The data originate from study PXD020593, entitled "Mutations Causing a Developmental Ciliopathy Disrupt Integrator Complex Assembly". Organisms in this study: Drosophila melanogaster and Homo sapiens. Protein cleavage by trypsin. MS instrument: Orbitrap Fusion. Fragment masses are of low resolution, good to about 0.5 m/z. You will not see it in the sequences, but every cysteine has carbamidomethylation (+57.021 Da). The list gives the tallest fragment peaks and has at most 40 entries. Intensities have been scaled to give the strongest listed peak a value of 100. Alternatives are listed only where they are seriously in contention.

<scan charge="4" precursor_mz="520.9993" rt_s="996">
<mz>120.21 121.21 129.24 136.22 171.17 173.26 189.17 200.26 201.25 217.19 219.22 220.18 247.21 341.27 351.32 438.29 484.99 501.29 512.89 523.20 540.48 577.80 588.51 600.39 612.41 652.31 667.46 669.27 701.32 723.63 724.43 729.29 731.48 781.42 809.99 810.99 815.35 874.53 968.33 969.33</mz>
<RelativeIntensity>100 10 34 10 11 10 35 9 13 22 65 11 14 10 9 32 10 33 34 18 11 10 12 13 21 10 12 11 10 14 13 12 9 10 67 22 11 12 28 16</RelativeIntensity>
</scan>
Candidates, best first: {"FVSEGDGGHVKPTTFTMRD": 0.90}
Error: -0.1 ppm
Explained intensity: 48%
Backbone bonds with an ion: 7 of 18
Source protein: Programmed cell death protein 4 (Pdcd4, Q9VY91)
Protein's organism: Drosophila melanogaster
Order taken from the database: F1-V2, D6-K11, P12-T13, F15-D19
Peak identities:
- y5, 669.27
- y8, 968.33
- y14^2, 781.42
- y15^2, 809.99
- y16^2, 874.53
- y17^3, 612.41
- b2, 247.21
- b13^3, 438.29
- y5-17, 652.31
- a2, 219.22
- y15^3 or y9-17^2, 540.48
- imm F, 120.21
- y8+i, 969.33